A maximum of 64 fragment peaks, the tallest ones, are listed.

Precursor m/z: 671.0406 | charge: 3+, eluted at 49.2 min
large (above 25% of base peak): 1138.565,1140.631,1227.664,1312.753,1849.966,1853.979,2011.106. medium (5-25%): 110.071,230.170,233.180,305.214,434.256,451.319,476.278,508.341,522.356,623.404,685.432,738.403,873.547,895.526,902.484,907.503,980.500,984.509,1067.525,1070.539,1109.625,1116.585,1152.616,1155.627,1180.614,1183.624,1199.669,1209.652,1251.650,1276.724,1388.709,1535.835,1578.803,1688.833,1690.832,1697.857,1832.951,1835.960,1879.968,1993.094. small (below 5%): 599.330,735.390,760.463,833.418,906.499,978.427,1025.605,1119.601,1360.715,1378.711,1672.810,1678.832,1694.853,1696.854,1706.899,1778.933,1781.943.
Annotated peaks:
y1 +K(tmtpro)	451.319
y2 +A	522.356
y3 +T	623.404
y4 +H	760.463
y5 +L	873.547
y7 +VD(na)	1109.625
y11	1535.835
b2 +(tmtpro)-GN	476.278
b6	902.484
b8 +VD(na)	1138.565
b9 +L	1251.650
b10 +H	1388.709
a10	1360.715
precursor	2011.106
immonium H	110.071
intact tag	305.214
Hits: {"(tmtpro)-GNPTVEVDLHTAK(tmtpro), carrying a sodium ion in place of a proton (+21.982 Da) at an undetermined site": 0.40}
Measured neutral mass: 2010.100 Da

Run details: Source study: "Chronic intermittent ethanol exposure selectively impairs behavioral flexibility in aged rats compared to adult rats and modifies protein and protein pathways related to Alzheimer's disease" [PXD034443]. organism=Rattus norvegicus. Sample conditions: material: hippocampus; time: aged (70 weeks old at start); tmt mix: ethanol gavage and water gavage rats; fraction: 23. Digest: trypsin. The peptides were measured on Q Exactive HF.